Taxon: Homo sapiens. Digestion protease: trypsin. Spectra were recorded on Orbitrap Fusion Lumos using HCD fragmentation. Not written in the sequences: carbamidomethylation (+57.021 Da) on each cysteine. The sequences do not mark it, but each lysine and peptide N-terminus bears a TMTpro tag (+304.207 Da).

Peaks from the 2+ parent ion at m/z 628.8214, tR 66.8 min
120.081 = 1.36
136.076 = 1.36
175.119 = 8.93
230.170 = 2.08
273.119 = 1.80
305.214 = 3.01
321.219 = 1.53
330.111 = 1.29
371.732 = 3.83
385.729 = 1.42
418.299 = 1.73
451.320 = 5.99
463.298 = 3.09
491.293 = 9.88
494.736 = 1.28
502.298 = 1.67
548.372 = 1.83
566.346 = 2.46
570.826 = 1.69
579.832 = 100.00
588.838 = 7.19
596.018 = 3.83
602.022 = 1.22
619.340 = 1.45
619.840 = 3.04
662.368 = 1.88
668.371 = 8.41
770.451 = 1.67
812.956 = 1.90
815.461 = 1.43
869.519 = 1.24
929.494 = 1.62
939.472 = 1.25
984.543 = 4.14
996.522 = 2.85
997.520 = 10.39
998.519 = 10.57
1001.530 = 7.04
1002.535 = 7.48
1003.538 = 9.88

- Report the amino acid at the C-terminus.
  Arginine, R.

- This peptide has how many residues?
  The peptide has 7 residues.

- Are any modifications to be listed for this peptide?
  Yes. Reportable: phosphorylation on S3.

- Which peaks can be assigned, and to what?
  y1 = 175.119; y2-NH3 = 273.119; cleaved tag = 305.214; a1 = 463.298; b1 = 491.293; y4 = 502.298; precursor-H3PO4^2 = 579.832; y6-H3PO4 = 668.371; b4-H3PO4 = 770.451; b5-H3PO4 = 869.519; b6-H3PO4 = 984.543

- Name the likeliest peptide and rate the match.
  WPS(ph)LVDR
Match confidence: very strong, 99%
Lower-ranked matches: none

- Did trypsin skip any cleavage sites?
  Zero missed sites.

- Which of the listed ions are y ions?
  y1 and y4.

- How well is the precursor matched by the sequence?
  Using the theoretical m/z of 628.8216, one obtains an error of -0.3 ppm.